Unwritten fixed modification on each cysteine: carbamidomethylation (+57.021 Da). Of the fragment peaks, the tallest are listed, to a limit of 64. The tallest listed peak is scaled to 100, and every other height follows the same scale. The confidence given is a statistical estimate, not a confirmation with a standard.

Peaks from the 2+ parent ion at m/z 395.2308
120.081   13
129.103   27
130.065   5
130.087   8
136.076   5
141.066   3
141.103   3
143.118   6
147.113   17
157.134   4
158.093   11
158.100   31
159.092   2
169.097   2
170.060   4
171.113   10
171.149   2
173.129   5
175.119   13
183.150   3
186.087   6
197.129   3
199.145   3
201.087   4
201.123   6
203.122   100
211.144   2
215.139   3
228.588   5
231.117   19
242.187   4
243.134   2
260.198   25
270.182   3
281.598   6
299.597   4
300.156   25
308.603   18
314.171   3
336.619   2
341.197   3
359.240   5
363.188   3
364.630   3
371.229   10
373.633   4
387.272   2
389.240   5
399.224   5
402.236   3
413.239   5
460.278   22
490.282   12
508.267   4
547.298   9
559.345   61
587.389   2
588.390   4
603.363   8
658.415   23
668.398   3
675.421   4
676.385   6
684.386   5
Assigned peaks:
147.113,y1 +K
260.198,y2 +L
389.240,y3 +E
460.278,y4 +A
559.345,y5 +V
658.415,y6 +V
231.117,b2 +MV
129.103,y1-H2O
130.087,y1-NH3
242.187,y2-H2O
371.229,y3-H2O
203.122,a2
143.118,int. VA-CO
171.113,int. VA
171.149,int. VV-CO
199.145,int. VV
201.087,int. AE
215.139,int. EL-CO
243.134,int. EL
270.182,int. VVA
300.156,int. VAE
314.171,int. AEL
399.224,int. VVAE
413.239,int. VAEL
Interpretation: MVVAELK - 0.99
Modifications: none; Error: +0.6 ppm; Bonds covered: 6 of 6; Source protein: A-kinase anchor protein 9 (AKAP9, Q99996); Residues: 3159-3165; Species: Homo sapiens

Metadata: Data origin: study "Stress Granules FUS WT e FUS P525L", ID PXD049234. Organism: Homo sapiens. The study characterises the protein content of stress granules in a neural human cell model carrying wild-type FUS or the ALS-linked FUS P525L mutant. Stress granules induced by arsenite were immunoprecipitated through GFP-tagged G3BP1, with beads-only controls, in triplicate. Conditions of this sample: material: stress granule immunoprecipitate; genotype: FUS P525L; treatment: anti-GFP pull-down (GFP-G3BP1); stress: sodium arsenite 0.5 mM. The protease used was trypsin. Run on Orbitrap Exploris 480, fragmented with HCD.